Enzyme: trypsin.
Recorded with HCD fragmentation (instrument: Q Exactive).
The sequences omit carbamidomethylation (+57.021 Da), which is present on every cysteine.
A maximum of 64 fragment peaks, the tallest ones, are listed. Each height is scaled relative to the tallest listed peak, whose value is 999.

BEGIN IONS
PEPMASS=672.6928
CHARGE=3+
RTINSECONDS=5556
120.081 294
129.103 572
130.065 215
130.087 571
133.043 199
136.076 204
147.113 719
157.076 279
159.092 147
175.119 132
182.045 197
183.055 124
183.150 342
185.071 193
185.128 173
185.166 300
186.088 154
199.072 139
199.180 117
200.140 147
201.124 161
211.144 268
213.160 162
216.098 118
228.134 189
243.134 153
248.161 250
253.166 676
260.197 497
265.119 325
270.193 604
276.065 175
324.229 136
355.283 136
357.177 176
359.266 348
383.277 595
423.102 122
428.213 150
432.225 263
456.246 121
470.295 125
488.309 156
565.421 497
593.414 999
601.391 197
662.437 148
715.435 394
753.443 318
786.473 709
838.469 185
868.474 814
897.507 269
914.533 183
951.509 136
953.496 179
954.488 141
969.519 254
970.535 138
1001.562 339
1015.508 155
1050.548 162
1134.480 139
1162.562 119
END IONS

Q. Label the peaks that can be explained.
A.
* 147.113 = y1
* 260.197 = y2
* 359.266 = y3
* 488.309 = y4
* 601.391 = y5
* 715.435 = y6
* 786.473 = y7
* 914.533 = y8
* 1001.562 = y9
* 270.193 = b2
* 383.277 = b3
* 593.414 = b5
* 753.443 = b6
* 868.474 = b7
* 1015.508 = b8
* 129.103 = y1-H2O
* 130.087 = y1-NH3
* 470.295 = y4-H2O
* 897.507 = y8-NH3
* 253.166 = b2-NH3
* 951.509 = b8-CH4SO
* 355.283 = a3
* 565.421 = a5
* 183.150 = internal-LP-CO
* 185.166 = internal-VL-CO
* 186.088 = internal-AN
* 200.140 = internal-NL-CO
* 211.144 = internal-LP
* 213.160 = internal-VL
* 216.098 = internal-SQ
* 228.134 = internal-NL
* 243.134 = internal-LE
* 276.065 = internal-CD
* 324.229 = internal-LPL
* 357.177 = internal-NLE
* 423.102 = internal-CDM(ox)
* 428.213 = internal-ANLE
* 456.246 = internal-NLEV
* 133.043 = imm(C(cam))

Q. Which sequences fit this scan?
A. LRLPLCDM(ox)SQANLEVLK
Match confidence: 99%

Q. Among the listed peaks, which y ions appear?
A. y1, y2, y3, y4, y5, y6, y7, y8 and y9.

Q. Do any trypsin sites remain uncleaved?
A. The sequence shows 1: after R2.